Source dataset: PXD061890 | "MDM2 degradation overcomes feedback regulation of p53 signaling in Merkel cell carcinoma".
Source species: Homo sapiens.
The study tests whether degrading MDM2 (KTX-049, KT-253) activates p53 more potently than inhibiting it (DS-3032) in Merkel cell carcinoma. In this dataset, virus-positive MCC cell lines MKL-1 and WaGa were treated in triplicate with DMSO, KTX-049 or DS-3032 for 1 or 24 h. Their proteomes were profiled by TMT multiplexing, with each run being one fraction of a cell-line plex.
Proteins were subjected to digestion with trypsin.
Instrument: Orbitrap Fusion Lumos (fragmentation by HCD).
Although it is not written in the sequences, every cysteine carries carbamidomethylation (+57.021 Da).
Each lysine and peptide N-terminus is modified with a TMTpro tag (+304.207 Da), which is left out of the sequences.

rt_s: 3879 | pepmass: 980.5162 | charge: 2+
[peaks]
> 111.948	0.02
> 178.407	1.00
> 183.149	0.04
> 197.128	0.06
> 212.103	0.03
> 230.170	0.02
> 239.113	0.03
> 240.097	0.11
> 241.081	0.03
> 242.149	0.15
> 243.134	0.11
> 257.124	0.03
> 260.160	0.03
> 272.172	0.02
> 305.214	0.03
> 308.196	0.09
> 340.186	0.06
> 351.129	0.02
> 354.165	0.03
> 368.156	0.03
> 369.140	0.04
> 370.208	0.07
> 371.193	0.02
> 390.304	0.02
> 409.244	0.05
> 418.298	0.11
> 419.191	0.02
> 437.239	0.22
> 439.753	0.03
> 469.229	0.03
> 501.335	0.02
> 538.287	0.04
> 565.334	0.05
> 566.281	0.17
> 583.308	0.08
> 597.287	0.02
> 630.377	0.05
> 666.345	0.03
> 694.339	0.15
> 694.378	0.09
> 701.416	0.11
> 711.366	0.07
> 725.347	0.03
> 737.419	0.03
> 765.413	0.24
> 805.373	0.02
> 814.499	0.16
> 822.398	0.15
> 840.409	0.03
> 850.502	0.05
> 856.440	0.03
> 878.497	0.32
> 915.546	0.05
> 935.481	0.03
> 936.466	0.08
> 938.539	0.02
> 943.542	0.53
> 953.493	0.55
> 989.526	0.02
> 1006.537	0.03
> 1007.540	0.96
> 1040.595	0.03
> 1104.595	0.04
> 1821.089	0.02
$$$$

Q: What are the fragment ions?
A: {"260.16": "y2", "856.44": "y7", "953.49": "y8", "418.30": "b1", "565.33": "b2", "694.38": "b3", "765.41": "b4", "878.50": "b5", "1007.54": "b6", "1104.60": "b7", "242.15": "y2-H2O", "243.13": "y2-NH3", "370.21": "y3-H2O", "371.19": "y3-NH3", "935.48": "y8-H2O", "936.47": "y8-NH3", "501.34": "b2-CH4SO", "630.38": "b3-CH4SO", "701.42": "b4-CH4SO", "814.50": "b5-CH4SO", "943.54": "b6-CH4SO", "989.53": "b6-H2O", "1040.60": "b7-CH4SO", "390.30": "a1", "737.42": "a4", "850.50": "a5", "308.20": "int(PPL)", "340.19": "int(LEP)", "437.24": "int(LEPP)", "469.23": "int(PLEE)", "566.28": "int(PPLEE)", "597.29": "int(PLEEQ)", "694.34": "int(PPLEEQ)", "725.35": "int(PLEEQQ)", "305.21": "intact tag"}

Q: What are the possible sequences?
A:
#1 LM[Oxidation]EALEPPLEEQQI | 99%

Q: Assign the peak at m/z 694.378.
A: The peak at m/z 694.378 comes from b3, that is, the first 3 residues (LME), charge 1+.

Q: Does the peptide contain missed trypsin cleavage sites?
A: Missed cleavages: none.

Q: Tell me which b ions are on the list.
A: b1, b2, b3, b4, b5, b6 and b7.